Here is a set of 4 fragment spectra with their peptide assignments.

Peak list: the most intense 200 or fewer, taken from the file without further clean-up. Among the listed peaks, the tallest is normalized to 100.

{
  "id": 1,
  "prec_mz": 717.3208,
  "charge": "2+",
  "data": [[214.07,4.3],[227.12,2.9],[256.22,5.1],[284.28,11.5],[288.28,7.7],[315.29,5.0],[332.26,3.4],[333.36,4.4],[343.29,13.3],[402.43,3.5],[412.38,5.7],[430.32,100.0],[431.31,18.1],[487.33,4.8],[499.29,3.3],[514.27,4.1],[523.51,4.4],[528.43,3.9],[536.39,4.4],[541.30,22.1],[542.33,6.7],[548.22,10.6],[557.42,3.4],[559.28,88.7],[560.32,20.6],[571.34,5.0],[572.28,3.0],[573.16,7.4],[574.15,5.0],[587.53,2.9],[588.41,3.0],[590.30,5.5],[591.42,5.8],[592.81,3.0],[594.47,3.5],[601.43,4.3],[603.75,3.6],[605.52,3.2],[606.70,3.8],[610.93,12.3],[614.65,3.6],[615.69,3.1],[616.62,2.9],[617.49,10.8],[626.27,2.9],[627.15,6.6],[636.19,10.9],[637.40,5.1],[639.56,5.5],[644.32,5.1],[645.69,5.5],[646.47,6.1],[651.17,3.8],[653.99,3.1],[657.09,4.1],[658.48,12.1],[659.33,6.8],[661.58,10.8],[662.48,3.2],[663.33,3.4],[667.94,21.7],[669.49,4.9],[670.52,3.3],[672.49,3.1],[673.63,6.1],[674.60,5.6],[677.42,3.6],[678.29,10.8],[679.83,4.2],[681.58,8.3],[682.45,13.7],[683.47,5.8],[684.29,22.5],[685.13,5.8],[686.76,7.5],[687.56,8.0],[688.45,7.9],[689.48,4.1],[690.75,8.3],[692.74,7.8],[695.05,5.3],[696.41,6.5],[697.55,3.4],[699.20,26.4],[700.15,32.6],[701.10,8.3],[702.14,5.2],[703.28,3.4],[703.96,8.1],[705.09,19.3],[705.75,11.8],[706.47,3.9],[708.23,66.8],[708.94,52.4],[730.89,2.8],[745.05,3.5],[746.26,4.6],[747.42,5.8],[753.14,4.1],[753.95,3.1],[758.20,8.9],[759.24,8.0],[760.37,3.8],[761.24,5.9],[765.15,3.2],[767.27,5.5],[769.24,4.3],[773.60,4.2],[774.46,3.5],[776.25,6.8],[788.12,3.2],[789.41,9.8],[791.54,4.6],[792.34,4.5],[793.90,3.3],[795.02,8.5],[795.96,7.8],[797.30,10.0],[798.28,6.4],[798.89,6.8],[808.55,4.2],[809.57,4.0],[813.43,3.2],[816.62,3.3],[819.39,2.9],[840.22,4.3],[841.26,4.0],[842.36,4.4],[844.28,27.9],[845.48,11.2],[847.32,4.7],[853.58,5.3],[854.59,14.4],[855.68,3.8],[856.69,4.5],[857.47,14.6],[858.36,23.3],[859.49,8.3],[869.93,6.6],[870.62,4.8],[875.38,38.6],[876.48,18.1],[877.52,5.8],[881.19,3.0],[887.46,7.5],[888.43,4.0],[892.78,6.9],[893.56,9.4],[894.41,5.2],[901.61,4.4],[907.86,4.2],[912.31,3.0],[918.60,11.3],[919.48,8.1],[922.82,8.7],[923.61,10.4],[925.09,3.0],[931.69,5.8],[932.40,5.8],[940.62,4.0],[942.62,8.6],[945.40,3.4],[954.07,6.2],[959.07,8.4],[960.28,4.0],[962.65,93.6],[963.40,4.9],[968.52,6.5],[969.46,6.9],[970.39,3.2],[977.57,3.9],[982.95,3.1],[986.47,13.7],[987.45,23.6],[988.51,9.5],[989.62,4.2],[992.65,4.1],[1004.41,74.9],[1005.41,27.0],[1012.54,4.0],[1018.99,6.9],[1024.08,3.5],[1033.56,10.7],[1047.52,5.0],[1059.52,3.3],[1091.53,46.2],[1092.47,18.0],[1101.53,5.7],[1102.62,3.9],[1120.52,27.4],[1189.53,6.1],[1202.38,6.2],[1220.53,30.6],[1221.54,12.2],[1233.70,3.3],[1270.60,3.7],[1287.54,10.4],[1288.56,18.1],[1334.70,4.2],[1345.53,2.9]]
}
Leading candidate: VNESC[Carbamidomethyl]EGVEPWK
Confidence: 0.99
Mass error: -1.6 ppm
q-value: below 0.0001
Peak assignments: 430.32 is y3, 559.28 is y4, 1004.41 is y8 or b9, 708.23 is precursor-H2O^2, 1091.53 is y9, 875.38 is b8, 1220.53 is y10, 844.28 is y7, 987.45 is y8-NH3 or b9-NH3, 858.36 is b8-NH3, 541.30 is y4-H2O, 667.94 is y11^2, 560.32 is y4 13C, 876.48 is b8 13C, 431.31 is y3 13C, 1092.47 is y9 13C, 986.47 is y8-H2O or b9-H2O, 343.29 is b3, 610.93 is y10^2, 1221.54 is y10 13C, 658.48 is y5, 845.48 is y7 13C, 1287.54 is b11, 758.20 is b7-H2O, 859.49 is b8-NH3 13C, 776.25 is b7, 659.33 is y5 13C, 1101.53 is b10, 590.30 is b5, 214.07 is b2, 1102.62 is b10 13C

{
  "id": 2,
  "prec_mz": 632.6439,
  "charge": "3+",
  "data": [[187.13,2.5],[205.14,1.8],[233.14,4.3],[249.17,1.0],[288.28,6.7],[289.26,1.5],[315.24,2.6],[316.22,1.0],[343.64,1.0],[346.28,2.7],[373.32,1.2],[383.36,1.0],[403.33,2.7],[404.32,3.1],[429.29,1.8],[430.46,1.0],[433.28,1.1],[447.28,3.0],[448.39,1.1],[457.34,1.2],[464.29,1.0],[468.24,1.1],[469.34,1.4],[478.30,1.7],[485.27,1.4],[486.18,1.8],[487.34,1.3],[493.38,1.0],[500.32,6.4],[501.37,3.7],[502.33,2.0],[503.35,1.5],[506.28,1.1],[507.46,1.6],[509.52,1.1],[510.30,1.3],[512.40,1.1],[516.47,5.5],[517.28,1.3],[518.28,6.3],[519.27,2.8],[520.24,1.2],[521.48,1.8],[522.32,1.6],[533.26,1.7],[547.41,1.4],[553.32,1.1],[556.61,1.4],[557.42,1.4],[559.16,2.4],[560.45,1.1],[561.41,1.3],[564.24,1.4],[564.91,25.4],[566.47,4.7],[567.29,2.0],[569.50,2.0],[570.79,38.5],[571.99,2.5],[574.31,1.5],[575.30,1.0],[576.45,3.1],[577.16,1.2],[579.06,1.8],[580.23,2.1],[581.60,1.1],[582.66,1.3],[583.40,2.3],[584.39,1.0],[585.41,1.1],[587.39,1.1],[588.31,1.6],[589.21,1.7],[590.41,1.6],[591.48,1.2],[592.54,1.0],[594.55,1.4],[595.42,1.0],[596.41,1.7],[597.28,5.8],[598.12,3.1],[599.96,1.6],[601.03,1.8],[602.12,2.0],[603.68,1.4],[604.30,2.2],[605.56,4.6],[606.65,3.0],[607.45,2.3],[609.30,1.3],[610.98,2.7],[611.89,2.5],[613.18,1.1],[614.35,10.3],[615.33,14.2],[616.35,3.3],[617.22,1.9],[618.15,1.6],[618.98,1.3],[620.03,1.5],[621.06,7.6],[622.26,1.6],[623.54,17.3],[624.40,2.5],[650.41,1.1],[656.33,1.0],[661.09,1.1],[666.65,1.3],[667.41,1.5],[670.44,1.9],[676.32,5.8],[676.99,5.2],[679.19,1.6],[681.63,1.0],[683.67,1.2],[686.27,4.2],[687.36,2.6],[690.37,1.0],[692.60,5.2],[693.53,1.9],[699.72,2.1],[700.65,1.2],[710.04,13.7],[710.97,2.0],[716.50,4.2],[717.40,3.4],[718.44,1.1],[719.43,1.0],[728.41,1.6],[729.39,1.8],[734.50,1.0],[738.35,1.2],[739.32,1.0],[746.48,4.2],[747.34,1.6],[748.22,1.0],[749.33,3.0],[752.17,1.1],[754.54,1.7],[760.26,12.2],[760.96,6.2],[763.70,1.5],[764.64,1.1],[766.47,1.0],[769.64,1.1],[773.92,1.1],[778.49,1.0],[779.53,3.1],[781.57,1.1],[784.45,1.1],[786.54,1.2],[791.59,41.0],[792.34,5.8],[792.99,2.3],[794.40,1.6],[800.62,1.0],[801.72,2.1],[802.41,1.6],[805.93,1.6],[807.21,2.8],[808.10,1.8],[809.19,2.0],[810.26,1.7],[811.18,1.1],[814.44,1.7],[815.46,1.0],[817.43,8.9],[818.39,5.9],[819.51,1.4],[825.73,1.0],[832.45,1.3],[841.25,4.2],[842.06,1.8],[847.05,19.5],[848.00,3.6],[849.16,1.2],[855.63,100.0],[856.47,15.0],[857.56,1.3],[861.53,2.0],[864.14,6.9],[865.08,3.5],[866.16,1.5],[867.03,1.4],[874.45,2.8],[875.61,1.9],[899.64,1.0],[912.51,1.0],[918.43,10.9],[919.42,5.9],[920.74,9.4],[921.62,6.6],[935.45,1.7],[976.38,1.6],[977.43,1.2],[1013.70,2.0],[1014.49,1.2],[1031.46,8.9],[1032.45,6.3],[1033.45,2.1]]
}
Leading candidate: SVQYYDEFVDFVTKR
Confidence: 0.99
Mass error: -0.1 ppm
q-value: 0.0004
Peak assignments: 855.63 is y13^2, 791.59 is y12^2, 570.79 is y9^2 or y13^3, 710.04 is y11^2, 404.32 is y3, 315.24 is b3, 187.13 is b2

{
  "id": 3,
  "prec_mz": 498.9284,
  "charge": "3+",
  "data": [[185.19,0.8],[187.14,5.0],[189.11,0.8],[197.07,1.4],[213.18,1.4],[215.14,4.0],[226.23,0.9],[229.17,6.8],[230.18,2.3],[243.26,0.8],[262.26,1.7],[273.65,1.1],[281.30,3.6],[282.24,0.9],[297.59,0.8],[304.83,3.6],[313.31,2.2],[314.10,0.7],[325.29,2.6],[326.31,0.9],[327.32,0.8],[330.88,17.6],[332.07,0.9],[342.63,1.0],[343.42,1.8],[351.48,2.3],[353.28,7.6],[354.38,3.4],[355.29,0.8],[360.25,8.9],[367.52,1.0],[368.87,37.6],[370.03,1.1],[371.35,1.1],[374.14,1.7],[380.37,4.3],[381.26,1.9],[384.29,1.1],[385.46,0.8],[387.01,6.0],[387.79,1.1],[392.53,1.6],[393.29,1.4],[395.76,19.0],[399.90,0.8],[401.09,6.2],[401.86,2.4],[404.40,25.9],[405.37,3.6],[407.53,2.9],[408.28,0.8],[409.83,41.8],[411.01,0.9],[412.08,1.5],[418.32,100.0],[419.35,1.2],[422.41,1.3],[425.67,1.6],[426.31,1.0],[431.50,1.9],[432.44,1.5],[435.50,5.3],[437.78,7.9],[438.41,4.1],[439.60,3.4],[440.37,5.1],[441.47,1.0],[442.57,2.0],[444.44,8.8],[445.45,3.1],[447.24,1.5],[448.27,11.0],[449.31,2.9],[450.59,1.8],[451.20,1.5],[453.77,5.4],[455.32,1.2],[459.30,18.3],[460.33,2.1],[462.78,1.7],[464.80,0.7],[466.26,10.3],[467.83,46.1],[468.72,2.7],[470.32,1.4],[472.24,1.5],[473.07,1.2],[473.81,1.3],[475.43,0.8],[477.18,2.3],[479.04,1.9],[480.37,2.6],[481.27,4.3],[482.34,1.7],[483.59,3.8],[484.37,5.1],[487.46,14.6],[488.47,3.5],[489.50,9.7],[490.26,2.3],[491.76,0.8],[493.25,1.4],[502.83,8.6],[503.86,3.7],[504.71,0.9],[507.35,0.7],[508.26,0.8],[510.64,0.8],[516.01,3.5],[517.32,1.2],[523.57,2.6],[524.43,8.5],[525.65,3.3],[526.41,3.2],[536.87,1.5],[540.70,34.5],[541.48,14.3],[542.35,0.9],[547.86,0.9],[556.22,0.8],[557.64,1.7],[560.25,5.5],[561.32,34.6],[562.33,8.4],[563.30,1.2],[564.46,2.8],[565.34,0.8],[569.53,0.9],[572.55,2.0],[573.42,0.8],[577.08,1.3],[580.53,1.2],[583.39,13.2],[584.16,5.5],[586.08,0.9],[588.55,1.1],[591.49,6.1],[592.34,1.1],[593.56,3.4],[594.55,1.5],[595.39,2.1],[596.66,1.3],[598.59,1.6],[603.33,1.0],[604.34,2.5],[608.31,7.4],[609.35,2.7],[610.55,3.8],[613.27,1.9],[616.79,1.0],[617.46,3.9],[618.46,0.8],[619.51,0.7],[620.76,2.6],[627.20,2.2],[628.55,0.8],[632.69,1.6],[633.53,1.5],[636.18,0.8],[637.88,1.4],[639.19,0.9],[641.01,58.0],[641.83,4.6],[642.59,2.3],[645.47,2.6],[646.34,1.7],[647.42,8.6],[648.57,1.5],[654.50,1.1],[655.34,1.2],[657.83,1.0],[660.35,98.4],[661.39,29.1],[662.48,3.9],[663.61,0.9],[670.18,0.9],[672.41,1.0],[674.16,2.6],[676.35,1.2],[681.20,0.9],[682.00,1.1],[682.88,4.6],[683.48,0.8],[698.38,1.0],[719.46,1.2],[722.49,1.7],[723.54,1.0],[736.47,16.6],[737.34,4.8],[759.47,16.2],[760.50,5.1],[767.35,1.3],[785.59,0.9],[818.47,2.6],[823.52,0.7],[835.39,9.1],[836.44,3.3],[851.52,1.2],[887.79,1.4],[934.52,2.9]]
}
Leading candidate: DHQLNQVVIWDK
Confidence: 0.99
Mass error: +0.5 ppm
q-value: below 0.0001
Peak assignments: 418.32 is b7^2, 660.35 is y5, 467.83 is b8^2, 368.87 is b6^2, 561.32 is y4, 661.39 is y5 13C, 330.88 is y5^2, 736.47 is b6, 759.47 is y6, 448.27 is y3, 466.26 is a4, 835.39 is b7, 444.44 is y7^2, 524.43 is b9^2, 562.33 is y4 13C, 608.31 is b5, 760.50 is y6 13C, 737.34 is b6 13C, 836.44 is b7 13C, 449.31 is y3 13C, 934.52 is b8, 609.35 is b5 13C

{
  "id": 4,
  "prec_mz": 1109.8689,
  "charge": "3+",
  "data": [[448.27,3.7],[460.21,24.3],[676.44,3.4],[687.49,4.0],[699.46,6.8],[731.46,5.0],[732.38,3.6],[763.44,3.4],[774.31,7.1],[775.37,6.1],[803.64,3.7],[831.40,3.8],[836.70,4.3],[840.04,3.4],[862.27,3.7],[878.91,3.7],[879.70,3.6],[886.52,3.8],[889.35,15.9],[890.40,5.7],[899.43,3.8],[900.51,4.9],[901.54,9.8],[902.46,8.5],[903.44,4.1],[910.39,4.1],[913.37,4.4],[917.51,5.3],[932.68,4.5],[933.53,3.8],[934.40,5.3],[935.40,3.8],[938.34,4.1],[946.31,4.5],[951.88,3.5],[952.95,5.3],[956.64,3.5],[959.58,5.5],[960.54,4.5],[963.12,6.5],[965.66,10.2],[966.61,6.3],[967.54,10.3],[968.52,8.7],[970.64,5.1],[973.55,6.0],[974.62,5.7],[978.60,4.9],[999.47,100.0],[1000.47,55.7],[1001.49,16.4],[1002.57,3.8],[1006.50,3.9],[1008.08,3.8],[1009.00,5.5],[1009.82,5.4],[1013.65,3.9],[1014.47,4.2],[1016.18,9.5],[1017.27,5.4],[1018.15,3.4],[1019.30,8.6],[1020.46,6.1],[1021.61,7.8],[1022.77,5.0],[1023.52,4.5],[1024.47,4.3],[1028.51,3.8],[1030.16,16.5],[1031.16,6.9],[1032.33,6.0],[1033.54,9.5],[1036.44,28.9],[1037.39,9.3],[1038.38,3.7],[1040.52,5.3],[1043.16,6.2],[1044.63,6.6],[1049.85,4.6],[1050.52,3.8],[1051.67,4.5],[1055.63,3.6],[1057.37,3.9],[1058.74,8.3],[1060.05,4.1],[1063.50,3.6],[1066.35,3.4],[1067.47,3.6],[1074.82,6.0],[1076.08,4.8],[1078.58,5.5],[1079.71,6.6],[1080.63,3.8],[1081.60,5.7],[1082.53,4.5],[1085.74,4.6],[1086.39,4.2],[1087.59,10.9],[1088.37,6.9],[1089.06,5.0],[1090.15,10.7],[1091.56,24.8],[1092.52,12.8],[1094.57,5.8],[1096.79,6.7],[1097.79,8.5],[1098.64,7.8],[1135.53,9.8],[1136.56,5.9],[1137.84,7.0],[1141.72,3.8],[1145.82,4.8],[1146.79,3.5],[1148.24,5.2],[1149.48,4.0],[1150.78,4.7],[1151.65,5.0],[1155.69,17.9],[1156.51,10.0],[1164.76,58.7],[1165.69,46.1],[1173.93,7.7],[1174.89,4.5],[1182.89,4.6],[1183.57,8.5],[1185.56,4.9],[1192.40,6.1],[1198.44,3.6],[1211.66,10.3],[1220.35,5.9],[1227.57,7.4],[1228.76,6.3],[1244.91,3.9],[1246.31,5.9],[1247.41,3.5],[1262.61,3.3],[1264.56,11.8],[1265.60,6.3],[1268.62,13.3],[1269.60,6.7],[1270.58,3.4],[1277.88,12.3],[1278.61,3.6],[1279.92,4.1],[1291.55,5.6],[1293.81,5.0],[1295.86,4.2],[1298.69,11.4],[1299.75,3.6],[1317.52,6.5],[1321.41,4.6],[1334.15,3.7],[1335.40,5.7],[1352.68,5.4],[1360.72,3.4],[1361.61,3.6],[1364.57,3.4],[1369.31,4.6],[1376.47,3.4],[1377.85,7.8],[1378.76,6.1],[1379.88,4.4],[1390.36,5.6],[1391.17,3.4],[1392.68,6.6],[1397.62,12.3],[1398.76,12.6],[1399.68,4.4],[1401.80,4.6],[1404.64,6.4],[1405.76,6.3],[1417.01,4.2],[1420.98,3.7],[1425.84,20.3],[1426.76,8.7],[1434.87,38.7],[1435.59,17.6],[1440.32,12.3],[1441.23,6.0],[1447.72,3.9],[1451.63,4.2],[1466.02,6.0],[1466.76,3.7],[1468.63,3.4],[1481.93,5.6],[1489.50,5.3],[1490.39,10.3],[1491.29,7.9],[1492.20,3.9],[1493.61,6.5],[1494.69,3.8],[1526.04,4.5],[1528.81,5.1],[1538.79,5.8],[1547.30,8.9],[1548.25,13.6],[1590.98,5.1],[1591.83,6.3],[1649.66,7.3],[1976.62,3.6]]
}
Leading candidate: IKDTAFGAESGDVLSDDLTQEVFDSNLPTDK
Confidence: 0.90
Mass error: +5.1 ppm
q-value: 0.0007
Peak assignments: 1434.87 is b27^2, 1036.44 is y9, 460.21 is y4, 1425.84 is b27-H2O^2, 1435.59 is y27^2, 889.35 is y8, 1268.62 is b24-H2O^2, 1277.88 is b24^2, 1264.56 is y11, 1135.53 is y10, 1037.39 is y9 13C, 1019.30 is y18^2 or y9-NH3, 774.31 is y7, 1392.68 is y12, 1493.61 is y13, 1404.64 is b14, 1265.60 is y11 13C, 1405.76 is b14 13C, 1136.56 is y10 13C, 890.40 is y8 13C, 1291.55 is b13, 1494.69 is y13 13C, 676.44 is b6

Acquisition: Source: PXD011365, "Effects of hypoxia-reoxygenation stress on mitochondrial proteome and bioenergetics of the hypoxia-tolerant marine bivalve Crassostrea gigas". The sample was taken from Magallana gigas. Cleaved with trypsin. The fragment scans are low resolution (about ±0.5 m/z).